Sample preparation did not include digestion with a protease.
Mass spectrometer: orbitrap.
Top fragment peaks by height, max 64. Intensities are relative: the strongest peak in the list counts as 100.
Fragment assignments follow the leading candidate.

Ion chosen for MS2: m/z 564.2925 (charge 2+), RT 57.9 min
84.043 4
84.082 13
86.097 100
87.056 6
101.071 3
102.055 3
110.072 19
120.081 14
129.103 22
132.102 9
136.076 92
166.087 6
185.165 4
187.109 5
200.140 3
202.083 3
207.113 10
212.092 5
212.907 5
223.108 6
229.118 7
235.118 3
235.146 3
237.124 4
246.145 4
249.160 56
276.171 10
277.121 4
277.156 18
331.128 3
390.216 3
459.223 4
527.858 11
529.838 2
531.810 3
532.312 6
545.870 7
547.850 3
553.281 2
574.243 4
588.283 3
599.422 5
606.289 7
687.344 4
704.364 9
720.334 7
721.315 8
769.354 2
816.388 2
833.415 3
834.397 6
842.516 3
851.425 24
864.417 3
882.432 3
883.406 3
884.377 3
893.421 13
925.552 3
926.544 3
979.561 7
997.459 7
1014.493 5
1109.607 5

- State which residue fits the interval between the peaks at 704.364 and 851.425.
  Gap: 147.061 | Match: phenylalanine (F) | Residue mass: 147.068

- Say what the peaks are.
  132.102 = y1, 246.145 = y2, 704.364 = y6, 851.425 = y7, 1014.493 = y8, 277.156 = b2, 882.432 = b7, 229.118 = y2-NH3, 687.344 = y6-NH3, 833.415 = y7-H2O, 834.397 = y7-NH3, 997.459 = y8-NH3, 864.417 = b7-H2O, 249.160 = a2, 202.083 = NS internal, 276.171 = FK internal, 331.128 = NSE internal, 390.216 = FKN internal, 459.223 = KNSE internal, 553.281 = YFKN internal, 84.043 = imm. E-H2O, 84.082 = imm. K-NH3, 86.097 = imm. L/I, 87.056 = imm. N, 102.055 = imm. E, 120.081 = imm. F, 136.076 = imm. Y

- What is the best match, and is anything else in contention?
    IYFKNSENL - confident, 99%

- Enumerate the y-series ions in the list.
  y1, y2, y6, y7 and y8.

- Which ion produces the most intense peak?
  mz=86.097; ion=imm. L/I; description=the immonium ion of leucine or isoleucine

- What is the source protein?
  Centromere protein I (CENPI, Q92674), residues 260 to 268.

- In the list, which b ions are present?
  b2 and b7.